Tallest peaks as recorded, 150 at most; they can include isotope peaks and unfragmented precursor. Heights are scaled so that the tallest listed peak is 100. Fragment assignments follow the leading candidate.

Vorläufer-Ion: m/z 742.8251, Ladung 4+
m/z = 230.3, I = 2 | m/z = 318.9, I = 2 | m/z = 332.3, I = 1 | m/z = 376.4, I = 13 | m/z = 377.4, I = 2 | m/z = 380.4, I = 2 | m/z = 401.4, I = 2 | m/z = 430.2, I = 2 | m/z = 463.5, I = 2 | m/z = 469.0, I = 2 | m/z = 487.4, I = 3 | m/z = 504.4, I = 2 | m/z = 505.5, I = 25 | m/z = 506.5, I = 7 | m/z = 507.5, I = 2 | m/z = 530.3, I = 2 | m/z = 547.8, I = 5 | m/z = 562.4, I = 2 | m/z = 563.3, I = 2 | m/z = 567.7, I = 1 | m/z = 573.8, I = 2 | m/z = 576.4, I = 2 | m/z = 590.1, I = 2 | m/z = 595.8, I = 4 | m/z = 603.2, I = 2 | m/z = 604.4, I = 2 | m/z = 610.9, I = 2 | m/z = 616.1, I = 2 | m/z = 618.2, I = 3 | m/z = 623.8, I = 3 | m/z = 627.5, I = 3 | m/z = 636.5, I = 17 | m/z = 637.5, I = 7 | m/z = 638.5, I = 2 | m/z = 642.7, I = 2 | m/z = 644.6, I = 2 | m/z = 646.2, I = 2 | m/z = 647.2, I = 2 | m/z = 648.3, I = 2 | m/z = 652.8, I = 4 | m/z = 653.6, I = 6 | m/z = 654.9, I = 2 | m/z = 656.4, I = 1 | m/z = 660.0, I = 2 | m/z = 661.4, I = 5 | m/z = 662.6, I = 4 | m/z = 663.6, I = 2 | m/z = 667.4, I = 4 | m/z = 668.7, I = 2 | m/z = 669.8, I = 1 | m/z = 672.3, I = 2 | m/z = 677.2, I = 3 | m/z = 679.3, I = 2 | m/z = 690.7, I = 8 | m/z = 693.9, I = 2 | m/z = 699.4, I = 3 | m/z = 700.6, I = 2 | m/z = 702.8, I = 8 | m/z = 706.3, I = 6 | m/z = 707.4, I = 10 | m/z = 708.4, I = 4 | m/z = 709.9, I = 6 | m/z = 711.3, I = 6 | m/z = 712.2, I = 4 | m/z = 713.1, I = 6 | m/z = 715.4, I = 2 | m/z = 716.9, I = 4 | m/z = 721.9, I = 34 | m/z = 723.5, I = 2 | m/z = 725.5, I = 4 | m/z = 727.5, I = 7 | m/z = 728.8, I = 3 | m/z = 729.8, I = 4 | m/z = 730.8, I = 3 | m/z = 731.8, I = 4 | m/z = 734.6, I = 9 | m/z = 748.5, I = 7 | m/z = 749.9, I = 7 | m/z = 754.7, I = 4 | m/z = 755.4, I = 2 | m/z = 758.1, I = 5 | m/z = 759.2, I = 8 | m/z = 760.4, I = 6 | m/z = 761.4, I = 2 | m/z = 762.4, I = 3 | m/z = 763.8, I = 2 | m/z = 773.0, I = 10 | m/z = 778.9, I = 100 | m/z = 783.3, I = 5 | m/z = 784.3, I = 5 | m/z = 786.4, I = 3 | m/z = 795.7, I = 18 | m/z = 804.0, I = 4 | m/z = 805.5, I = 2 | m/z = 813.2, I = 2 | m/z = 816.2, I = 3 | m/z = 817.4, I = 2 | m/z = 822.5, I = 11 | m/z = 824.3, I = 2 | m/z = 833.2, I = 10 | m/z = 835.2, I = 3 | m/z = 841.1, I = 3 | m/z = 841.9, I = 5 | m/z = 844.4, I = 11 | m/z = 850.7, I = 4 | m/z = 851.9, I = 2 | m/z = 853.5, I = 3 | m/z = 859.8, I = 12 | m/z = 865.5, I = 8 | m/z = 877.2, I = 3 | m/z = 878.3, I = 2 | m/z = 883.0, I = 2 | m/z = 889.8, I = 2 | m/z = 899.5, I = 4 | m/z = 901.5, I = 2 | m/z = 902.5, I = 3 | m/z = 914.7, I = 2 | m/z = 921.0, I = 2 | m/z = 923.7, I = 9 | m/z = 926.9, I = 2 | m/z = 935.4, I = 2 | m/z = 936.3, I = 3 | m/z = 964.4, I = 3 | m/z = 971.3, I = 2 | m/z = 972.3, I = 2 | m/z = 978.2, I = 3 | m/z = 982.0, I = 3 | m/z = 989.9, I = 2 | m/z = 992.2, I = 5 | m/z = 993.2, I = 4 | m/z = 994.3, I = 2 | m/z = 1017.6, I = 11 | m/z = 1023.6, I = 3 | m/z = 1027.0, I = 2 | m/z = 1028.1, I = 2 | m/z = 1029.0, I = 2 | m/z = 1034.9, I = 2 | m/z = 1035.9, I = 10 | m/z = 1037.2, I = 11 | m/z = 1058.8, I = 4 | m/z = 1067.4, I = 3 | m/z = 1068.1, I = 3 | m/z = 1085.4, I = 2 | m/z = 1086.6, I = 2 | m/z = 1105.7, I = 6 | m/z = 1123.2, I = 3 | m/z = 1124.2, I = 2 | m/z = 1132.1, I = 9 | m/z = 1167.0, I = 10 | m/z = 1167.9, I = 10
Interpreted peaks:
376.4: y1
505.5: y2
636.5: y3
707.4: y4
702.8: y10^2+
795.7: y12^2+
859.8: y13^2+
923.7: y14^2+
661.4: b4
748.5: b5
833.2: b13^2+
1167.0: b19^2+
377.4: y1 isotope
506.5: y2 isotope
637.5: y3 isotope
708.4: y4 isotope
ID: [TMT6plex]-NADMSEDMQQDAVDC[Carbamidomethyl]ATQAMEK[TMT6plex] + a sodium ion in place of a proton (+21.982 Da) (site open) [90%]
Source protein: Dynein light chain 2, cytoplasmic (DYNLL2, Q96FJ2)
Residues: 10-31

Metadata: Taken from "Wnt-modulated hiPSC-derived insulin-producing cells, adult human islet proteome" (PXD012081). Sample organism: Homo sapiens. Conditions of this sample: run type: fraction series; material: hiPSC-derived pancreatic endocrine cells and adult pancreatic islets (mixed in TMT pool); extract: basic pH reversed-phase peptide fraction. Digestion was done with trypsin. Instrument: Orbitrap Fusion (fragmentation by CID). MS2 resolution: low (0.5 m/z tolerance).